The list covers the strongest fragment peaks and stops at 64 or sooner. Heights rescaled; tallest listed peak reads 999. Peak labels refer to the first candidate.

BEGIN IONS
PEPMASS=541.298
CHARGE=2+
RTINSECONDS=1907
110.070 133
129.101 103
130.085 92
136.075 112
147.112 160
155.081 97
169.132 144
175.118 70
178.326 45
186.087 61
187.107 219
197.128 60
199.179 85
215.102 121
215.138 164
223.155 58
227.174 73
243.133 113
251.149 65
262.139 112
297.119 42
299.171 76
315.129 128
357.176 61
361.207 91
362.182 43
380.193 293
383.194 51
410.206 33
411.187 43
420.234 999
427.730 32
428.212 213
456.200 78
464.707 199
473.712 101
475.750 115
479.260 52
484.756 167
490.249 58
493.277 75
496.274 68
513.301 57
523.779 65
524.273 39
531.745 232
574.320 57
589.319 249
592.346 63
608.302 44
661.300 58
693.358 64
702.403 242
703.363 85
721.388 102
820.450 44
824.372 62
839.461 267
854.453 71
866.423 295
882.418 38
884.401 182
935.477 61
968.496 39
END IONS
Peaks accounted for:
y1 +K: 147.11
y2 +D: 262.14
y3 +V: 361.21
y4 +Q[Deamidated]: 490.25
y5 +V: 589.32
y6 +I: 702.40
y7 +H: 839.46
y7++: 420.23
y8 +E: 968.50
y8++: 484.76
b2 +LE: 243.13
b3 +H: 380.19
b4 +I: 493.28
b5 +V: 592.35
b6 +Q[Deamidated]: 721.39
b7 +V: 820.45
b8 +D: 935.48
y1-H2O: 129.10
y1-NH3: 130.09
y8-H2O++: 475.75
b3-H2O: 362.18
a2: 215.14
int(VD-CO): 187.11
int(VD): 215.10
int(HI-CO): 223.16
int(HI): 251.15
int(EHIV): 479.26
imm. H: 110.07
Matches:
1. LEHIVQ[Deamidated]VDK, probability 0.99
Mods: deamidation on Q6
Molecular formula: C48H80N12O16
Bonds covered: 8 of 8
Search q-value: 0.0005
Precursor neutral mass: 1080.581 Da
Residues whose order the peaks leave open: none

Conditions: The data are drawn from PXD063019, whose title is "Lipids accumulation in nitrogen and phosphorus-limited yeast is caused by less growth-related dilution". Organisms in this study: Yarrowia lipolytica and Rhodotorula toruloides. Sample conditions: strain: IFO0880; material: cells; method: label-free data-dependent acquisition, Orbitrap Fusion Lumos. Digestion protease: trypsin. Fragmentation = HCD.